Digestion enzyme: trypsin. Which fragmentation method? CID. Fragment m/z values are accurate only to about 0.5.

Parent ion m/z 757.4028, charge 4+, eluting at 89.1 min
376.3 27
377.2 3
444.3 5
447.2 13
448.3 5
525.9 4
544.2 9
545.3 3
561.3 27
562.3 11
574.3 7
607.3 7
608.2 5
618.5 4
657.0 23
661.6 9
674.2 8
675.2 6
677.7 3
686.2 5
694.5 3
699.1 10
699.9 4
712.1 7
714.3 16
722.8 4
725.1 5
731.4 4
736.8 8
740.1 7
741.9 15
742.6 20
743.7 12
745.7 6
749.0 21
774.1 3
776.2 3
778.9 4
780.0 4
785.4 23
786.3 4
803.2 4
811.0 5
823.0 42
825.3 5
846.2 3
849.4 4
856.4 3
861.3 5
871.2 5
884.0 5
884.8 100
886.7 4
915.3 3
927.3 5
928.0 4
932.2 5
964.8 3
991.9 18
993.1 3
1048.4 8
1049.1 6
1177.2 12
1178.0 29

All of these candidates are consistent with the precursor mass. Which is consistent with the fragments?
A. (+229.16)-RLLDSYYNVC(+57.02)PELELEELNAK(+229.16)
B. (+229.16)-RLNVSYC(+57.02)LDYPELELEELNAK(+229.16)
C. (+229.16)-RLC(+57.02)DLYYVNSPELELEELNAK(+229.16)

C - (+229.16)-RLC(+57.02)DLYYVNSPELELEELNAK(+229.16). b and y ions matched to peaks: 12 for A, 13 for B and 16 for C.

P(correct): 99%
Marked peaks: y1 376.3; y1 isotope 377.2; y2 447.2; y2 isotope 448.3; y3-NH3 544.2; y3-NH3 isotope 545.3; y3 561.3; y3 isotope 562.3; b8(2+) 657.0; y4 674.2; b9(2+) 714.3; y5-H2O 785.4; b14(2+) 991.9; b15(2+) 1048.4; b17(2+) 1177.2